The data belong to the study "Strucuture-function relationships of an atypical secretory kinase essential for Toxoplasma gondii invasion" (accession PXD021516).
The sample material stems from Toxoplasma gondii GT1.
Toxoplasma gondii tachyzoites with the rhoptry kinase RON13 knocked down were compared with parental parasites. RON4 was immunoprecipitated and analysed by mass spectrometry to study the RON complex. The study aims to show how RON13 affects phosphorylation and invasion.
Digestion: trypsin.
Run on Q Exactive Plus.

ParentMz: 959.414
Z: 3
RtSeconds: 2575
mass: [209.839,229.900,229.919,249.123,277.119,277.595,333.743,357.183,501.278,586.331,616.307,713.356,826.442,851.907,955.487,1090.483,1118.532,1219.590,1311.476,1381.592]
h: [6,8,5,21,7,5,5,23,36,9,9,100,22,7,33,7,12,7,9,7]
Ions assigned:
501.278: y(5)
616.307: y(6) +D
713.356: y(7) +P
357.183: y(7)(2+)
826.442: y(8) +L
955.487: y(9) +E
1219.590: y(11) +TY
277.119: b(2) +EF
249.123: a(2)
Matches:
- EFFSEEC[Carbamidomethyl]RDEVNDTYELPDASPAR (confidence 0.90)
PTMs: carbamidomethylation on C7; Cleavages seen: 7 of 23; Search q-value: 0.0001; Protein match: Uncharacterized protein (TGGT1_221870, S7VU24); Position in protein: 940-963; Taxon: Toxoplasma gondii; Neutral mass: 2875.220 Da